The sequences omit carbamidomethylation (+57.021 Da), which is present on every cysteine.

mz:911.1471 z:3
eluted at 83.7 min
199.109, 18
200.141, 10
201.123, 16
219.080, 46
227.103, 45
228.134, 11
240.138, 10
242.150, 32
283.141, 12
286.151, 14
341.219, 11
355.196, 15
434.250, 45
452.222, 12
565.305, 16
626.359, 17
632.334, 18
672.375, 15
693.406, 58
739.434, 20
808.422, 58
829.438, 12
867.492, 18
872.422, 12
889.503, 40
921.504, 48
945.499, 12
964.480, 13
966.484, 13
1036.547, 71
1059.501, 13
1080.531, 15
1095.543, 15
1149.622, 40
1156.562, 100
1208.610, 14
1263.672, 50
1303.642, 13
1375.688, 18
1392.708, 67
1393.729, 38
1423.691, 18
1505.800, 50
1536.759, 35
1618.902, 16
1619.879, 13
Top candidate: DMPEKTAVLQIIENLDIDKLNYR
Posterior probability: 99%
Modifications: none; Calculated mass: 2730.4262 Da; Precursor mass error: -2.5 ppm; Intensity explained: 60%; Bonds covered: 12 of 22; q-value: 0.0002; Observed mass: 2730.419 Da; Order not fixed by the main ion series: D1-V8, L9-Q10, N21-R23
Peaks accounted for: 199.109 internal-PE-CO | 200.141 internal-NL-CO | 219.080 a2 | 227.103 internal-PE | 228.134 internal-NL | 242.150 internal-LQ | 341.219 internal-VLQ | 355.196 internal-PEK | 452.222 y3 | 565.305 y4 | 632.334 y10^2+ | 693.406 y5 | 808.422 y6 | 872.422 b8 | 921.504 y7 | 1036.547 y8 | 1095.543 b10-H2O | 1149.622 y9 | 1208.610 b11-H2O | 1263.672 y10 | 1375.688 y11-NH3 | 1392.708 y11 | 1505.800 y12 | 1618.902 y13

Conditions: Taxonomy: Dreissena polymorpha. The peptides come from proteins digested with trypsin. Instrument = Q Exactive HF.